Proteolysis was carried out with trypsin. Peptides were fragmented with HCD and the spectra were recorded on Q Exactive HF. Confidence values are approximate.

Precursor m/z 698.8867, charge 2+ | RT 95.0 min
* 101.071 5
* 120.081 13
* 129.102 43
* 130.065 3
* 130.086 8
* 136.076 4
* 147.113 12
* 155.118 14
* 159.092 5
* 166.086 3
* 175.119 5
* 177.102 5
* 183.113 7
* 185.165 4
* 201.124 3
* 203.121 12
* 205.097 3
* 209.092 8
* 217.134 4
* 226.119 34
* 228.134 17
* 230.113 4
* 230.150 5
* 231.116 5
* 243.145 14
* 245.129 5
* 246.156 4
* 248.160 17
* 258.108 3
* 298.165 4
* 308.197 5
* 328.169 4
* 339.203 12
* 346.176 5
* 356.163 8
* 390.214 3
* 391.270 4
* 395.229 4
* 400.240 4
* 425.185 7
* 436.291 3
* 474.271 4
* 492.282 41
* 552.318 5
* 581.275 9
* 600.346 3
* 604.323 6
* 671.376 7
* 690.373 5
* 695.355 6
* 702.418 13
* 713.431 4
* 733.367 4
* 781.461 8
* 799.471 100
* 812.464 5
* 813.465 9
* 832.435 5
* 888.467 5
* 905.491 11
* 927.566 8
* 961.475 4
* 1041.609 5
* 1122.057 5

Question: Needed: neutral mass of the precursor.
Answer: Multiplying (m/z − 1.00728) by 2 gives a neutral mass of 1395.759 Da.

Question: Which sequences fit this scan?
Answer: [Gln->pyro-Glu]-QMLNKPPLPFTK - 99%

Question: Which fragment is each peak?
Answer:
147.113: y1
248.160: y2
395.229: y3
492.282: y4
702.418: y6
799.471: y7
400.240: y7^2
927.566: y8
1041.609: y9
356.163: b3
695.355: b6
905.491: b8
129.102: y1-H2O
130.086: y1-NH3
230.150: y2-H2O
474.271: y4-H2O
781.461: y7-H2O
581.275: b5-NH3
888.467: b8-NH3
328.169: a3
690.373: parent-NH3^2
217.134: internal PF-CO
228.134: internal LN
243.145: internal NK
245.129: internal PF
308.197: internal PPL
346.176: internal PFT
436.291: internal KPPL
552.318: internal PPLPF
101.071: Q immonium
120.081: F immonium

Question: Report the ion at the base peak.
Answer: m/z 799.471 is identified as y7, representing the last 7 residues (PPLPFTK), charge 1+.

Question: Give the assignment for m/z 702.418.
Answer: The signal at m/z 702.418 corresponds to y6, namely the last 6 residues (PLPFTK), charge 1+.